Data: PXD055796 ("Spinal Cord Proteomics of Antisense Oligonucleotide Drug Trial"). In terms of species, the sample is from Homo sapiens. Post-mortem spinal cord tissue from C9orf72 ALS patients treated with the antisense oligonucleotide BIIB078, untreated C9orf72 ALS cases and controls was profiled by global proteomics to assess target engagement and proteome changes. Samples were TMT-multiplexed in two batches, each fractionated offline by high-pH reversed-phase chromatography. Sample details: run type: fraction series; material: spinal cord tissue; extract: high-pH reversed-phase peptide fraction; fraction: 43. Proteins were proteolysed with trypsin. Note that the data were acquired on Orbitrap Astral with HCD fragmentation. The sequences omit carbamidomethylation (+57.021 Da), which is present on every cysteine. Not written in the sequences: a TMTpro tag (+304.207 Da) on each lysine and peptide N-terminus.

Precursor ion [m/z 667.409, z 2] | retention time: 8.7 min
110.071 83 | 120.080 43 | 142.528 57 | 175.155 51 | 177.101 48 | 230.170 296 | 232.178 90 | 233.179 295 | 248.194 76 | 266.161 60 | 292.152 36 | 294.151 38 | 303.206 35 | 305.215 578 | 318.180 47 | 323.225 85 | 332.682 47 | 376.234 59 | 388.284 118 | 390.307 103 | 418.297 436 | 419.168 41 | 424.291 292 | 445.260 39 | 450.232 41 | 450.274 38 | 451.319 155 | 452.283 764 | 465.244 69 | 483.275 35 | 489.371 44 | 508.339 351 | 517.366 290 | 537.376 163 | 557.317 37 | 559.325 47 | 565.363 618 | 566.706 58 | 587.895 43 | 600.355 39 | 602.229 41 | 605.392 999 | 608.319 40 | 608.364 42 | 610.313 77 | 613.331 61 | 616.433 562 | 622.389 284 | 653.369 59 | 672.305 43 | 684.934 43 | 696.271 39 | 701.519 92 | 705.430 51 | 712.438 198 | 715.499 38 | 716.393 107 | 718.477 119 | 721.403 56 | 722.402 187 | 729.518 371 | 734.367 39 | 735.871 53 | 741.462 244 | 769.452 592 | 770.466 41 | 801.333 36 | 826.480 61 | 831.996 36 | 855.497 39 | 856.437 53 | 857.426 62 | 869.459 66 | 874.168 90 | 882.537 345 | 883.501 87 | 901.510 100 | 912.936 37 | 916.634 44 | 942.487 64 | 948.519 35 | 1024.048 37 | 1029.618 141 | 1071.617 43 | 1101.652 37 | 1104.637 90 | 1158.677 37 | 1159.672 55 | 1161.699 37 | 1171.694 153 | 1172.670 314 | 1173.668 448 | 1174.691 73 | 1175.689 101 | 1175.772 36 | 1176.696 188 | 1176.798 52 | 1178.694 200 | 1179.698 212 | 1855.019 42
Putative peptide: FIGFGGK [0.98]
Modified residues: only the fixed ones | Bond coverage: 6 of 6 | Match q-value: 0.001 | From protein: Ribokinase (RBKS, Q9H477) | Organism: Homo sapiens | Neutral mass: 1332.803 Da | Peptide ends: one end was not made by the enzyme | Residues whose order the peaks leave open: none
Fragment ions:
m/z 120.080: F immonium
m/z 305.215: whole tag
m/z 318.180: int IGF
m/z 424.291: a1
m/z 451.319: y1
m/z 452.283: b1
m/z 508.339: y2
m/z 537.376: a2
m/z 565.363: b2
m/z 622.389: b3
m/z 712.438: y4
m/z 741.462: a4
m/z 769.452: b4
m/z 826.480: b5
m/z 882.537: y6
m/z 883.501: b6